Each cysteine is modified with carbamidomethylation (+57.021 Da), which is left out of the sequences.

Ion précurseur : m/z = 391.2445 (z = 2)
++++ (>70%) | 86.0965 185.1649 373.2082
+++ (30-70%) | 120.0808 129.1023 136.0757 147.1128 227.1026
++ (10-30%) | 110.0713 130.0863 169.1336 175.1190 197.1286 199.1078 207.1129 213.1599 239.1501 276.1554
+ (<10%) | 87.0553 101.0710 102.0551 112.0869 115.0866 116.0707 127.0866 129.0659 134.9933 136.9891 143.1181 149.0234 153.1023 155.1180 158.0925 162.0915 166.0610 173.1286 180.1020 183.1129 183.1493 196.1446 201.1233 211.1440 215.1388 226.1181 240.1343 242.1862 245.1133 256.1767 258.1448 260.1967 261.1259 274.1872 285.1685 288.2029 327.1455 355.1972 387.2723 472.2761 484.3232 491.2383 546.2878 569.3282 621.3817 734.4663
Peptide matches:
  VLPPDLK, probability 80%
  something unlisted, probability 20%
Ions assigned:
m/z 86.0965: imm. L/I
m/z 129.1023: y1-H2O
m/z 130.0863: y1-NH3
m/z 147.1128: y1
m/z 185.1649: a2
m/z 213.1599: b2
m/z 242.1862: y2-H2O
m/z 260.1967: y2
m/z 285.1685: y5^2
m/z 472.2761: y4
m/z 569.3282: y5

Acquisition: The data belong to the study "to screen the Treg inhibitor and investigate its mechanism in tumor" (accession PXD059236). Organism(s): Homo sapiens. Recorded for this sample: strain: HEK293T expressing RUNX1-Clu-Myc; genotype: overexpression of RUNX1-Clu-Myc; treatment: MG132 then Lanatoside C; dose: MG132 5 µM; time: MG132 1 h, then Lanatoside C 6 h. The proteins were cleaved with trypsin. Precursors were fragmented using HCD; instrument: Orbitrap Fusion Lumos.